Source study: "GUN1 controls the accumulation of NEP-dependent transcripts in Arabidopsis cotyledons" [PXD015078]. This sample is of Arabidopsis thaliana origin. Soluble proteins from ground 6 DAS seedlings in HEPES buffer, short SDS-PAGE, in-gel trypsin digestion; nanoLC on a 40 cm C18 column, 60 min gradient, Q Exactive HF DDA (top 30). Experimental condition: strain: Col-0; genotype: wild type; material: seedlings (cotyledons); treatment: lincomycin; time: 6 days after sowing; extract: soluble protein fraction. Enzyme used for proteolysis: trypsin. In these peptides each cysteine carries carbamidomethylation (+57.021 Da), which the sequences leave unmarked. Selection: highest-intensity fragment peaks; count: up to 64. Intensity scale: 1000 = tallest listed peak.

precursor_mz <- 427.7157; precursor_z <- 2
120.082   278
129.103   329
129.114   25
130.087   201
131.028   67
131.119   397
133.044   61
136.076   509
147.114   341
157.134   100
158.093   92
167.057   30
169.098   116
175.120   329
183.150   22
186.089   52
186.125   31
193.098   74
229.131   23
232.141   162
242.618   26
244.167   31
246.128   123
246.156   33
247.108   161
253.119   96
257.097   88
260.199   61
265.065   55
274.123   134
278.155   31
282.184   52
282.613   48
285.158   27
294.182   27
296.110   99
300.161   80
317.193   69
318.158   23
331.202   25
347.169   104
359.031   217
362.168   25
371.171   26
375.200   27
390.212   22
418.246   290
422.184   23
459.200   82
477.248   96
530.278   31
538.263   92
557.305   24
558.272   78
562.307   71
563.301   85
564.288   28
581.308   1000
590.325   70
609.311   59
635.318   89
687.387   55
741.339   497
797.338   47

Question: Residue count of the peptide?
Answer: It has 7 residues.

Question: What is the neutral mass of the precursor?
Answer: Multiplying (m/z − 1.00728) by 2 gives a neutral mass of 853.417 Da.

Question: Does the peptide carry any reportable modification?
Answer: No, none.

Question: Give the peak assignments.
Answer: 129.114 [imm(R)] | 133.044 [imm(C(cam))] | 136.076 [imm(Y)] | 158.093 [y1-NH3] | 175.120 [y1] | 229.131 [y2-NH3] | 246.128 [a2] | 246.156 [y2] | 274.123 [b2] | 300.161 [y3-NH3] | 317.193 [y3] | 362.168 [y6-H2O++] | 371.171 [y6++] | 418.246 [y4] | 563.301 [y5-H2O] | 564.288 [y5-NH3] | 581.308 [y5] | 741.339 [y6]

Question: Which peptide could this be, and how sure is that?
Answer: LCYTAAR
Chance of being right: 0.99
Alternative assignments: n/a

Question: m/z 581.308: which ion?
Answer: Peak at m/z 581.308, assigned y5: the last 5 residues (YTAAR), charge 1+.

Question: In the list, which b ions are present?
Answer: b2.